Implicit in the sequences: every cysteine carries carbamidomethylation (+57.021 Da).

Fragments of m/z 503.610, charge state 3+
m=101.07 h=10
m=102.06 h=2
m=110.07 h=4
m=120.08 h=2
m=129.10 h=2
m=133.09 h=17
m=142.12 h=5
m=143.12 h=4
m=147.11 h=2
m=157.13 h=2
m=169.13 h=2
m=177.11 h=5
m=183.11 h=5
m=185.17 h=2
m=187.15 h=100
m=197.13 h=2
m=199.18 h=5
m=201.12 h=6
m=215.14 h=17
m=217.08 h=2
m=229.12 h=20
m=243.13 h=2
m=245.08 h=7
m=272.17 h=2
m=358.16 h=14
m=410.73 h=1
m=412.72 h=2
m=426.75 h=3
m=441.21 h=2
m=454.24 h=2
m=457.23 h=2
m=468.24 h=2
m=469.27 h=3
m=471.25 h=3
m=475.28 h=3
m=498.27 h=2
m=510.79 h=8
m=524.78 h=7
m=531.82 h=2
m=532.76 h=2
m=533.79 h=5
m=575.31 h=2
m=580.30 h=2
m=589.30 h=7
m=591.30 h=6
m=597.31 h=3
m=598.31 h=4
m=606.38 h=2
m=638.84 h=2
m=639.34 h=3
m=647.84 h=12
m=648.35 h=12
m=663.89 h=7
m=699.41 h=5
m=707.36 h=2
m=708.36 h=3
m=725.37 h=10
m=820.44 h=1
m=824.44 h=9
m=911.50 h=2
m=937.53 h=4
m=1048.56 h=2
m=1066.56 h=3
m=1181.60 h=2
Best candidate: TILDELVQRGHEV
Posterior probability: 99%
PTMs: none; Formula: C65H109N19O22; Calculated mass: 1507.7995 Da; Explained intensity: 69%; Source protein: UDP-glucuronosyltransferase 2B4 (UGT2B4, P06133); Residues: 41-53; Species: Homo sapiens; Order not fixed by the main ion series: T1-I2, G10-V13
Marked peaks: 441.21 y4; 597.31 y5; 725.37 y6; 824.44 y7; 412.72 y7²⁺; 937.53 y8; 469.27 y8²⁺; 1066.56 y9; 533.79 y9²⁺; 1181.60 y10; 591.30 y10²⁺; 647.84 y11²⁺; 215.14 b2; 229.12 y2-H2O; 707.36 y6-H2O; 1048.56 y9-H2O; 524.78 y9-H2O²⁺; 638.84 y11-H2O²⁺; 197.13 b2-H2O; 187.15 a2; 217.08 internal-DE-CO; 243.13 internal-EL; 245.08 internal-DE; 358.16 internal-LDE; 457.23 internal-DELV; 471.25 internal-ILDE; 101.07 immonium Q; 102.06 immonium E; 110.07 immonium H; 648.35 y11²⁺+i

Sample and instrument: Taxon: Homo sapiens. Sample details: method: Q Exactive, LC-MS/MS. Fragmentation: HCD.